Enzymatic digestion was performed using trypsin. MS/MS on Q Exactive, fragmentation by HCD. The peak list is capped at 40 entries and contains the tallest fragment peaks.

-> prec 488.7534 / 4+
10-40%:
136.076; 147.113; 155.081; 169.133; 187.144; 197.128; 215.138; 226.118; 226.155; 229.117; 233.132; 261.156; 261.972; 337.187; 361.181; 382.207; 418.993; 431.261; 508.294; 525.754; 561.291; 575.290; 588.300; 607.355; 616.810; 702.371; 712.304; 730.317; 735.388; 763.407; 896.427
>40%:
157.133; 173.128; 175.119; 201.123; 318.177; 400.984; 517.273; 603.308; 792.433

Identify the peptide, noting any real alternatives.
SLKDHSPMPGVTVGDIGNK
Probability correct: 99%

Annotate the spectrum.
y1 = 147.113 | a2 = 173.128 | b2 = 201.123 | y2 = 261.156 | y3 = 318.177 | y4 = 431.261 | b10(2+) = 525.754 | b11(2+) = 575.290 | y6 = 603.308 | b12-18(2+) = 616.810 | y7 = 702.371 | b8 = 896.427

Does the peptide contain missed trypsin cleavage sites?
The peptide has 1, after K3.